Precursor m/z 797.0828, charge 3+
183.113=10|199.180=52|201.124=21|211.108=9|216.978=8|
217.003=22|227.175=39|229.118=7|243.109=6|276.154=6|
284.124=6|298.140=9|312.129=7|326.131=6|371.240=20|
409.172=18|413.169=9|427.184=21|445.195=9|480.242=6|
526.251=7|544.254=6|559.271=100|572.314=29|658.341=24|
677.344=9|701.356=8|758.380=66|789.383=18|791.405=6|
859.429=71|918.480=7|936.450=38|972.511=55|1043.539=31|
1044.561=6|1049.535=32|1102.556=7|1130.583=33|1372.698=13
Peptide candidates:
1. IIFSTDLQVNQSALTGESNPVR (0.99)
Elemental formula: C103H169N29O36 | Precursor mass error: -0.8 ppm | Backbone bonds with an ion: 12 of 21 | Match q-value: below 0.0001 | From protein: Cation-transporting P-type ATPase (IGS65_000915, A0AAX1K2Q8) | Organism: Streptococcus mutans | Observed mass: 2388.227 Da
Annotation: 371.240 is y3+, 572.314 is y5+, 701.356 is y6+, 758.380 is y7+, 859.429 is y8+, 972.511 is y9+, 1043.539 is y10+, 1130.583 is y11+, 1372.698 is y13+, 227.175 is b2+, 677.344 is b6+, 918.480 is b8+, 199.180 is a2+, 791.405 is parent-NH3+++, 243.109 is internal NQ
Likely co-fragmented peptide: EVDTVLFMVPADEK, 2+, precursor 796.90. Ions: 229.118 is b2+, 276.154 is y2+, 445.195 is b4+, 559.271 is y5+, 658.341 is y6+, 789.383 is y7+, 936.450 is y8+, 1049.535 is y9+

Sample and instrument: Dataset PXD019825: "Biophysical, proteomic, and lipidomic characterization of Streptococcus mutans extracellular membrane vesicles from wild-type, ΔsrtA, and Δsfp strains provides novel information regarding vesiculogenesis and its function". Sample: Streptococcus mutans serotype C. The digestion used trypsin. Acquired on Q Exactive HF.